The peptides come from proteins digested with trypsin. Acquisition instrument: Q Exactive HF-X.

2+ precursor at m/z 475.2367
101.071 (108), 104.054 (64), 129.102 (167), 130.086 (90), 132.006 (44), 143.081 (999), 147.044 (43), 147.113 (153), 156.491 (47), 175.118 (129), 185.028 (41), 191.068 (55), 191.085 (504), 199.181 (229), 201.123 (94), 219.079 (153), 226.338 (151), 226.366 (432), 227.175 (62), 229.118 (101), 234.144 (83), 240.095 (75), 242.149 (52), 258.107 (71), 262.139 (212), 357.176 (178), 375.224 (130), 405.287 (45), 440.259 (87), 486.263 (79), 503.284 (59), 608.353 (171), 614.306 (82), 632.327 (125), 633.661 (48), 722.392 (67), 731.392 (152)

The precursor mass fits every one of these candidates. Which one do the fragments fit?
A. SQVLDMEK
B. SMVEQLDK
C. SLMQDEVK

Candidate B, SMVEQLDK. Number of matched b and y ions: 1 for A, 7 for B and 3 for C.

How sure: almost certain
Interpreted peaks: 147.113 y(1), 262.139 y(2), 375.224 y(3), 503.284 y(4), 632.327 y(5), 731.392 y(6), 219.079 b(2), 129.102 y(1)-H2O, 130.086 y(1)-NH3, 486.263 y(4)-NH3, 614.306 y(5)-H2O, 191.085 a(2), 357.176 int(VEQ), 101.071 imm Q, 104.054 imm M